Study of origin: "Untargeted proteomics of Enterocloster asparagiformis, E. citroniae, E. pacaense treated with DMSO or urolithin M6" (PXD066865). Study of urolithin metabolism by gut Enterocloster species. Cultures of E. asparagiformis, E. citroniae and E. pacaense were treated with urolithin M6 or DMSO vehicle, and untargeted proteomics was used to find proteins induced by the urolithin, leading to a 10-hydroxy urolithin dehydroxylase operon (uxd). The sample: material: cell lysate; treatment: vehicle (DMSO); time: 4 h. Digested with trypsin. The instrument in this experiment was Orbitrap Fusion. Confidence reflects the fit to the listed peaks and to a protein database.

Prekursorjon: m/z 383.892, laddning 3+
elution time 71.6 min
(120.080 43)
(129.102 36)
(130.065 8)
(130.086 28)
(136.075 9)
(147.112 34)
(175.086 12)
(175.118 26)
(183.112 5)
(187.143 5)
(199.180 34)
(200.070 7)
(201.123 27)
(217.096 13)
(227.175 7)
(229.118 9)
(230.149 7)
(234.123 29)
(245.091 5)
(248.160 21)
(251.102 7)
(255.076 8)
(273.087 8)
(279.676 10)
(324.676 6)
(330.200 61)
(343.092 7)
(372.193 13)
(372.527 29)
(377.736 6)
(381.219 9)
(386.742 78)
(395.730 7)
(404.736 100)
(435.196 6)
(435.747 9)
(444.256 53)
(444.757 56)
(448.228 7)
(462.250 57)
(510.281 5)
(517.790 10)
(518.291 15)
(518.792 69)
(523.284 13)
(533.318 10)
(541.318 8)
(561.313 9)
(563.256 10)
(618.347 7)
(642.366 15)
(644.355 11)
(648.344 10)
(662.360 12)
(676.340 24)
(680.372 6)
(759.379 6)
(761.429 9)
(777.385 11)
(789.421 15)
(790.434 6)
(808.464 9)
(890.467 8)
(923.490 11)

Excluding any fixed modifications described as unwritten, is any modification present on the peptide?
Negative.

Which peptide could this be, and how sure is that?
ILDYRQLTK
Certainty: high

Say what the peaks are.
404.736 y6^2, 518.792 y8^2, 462.250 y7^2, 129.102 y1-H2O, 147.112 y1, 199.180 a2, 130.086 y1-NH3, 248.160 y2, 789.421 b6, 923.490 y7, 563.256 internal-DYRQ, 136.075 Y immonium, 808.464 y6, 561.313 internal-YRQL, 761.429 a6, 230.149 y2-H2O, 227.175 b2, 448.228 internal-YRQ, 395.730 y6-H2O^2, 435.196 internal-DYR, 510.281 y8-NH3^2

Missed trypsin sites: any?
The missed-cleavage count is 1, with no cut after R5.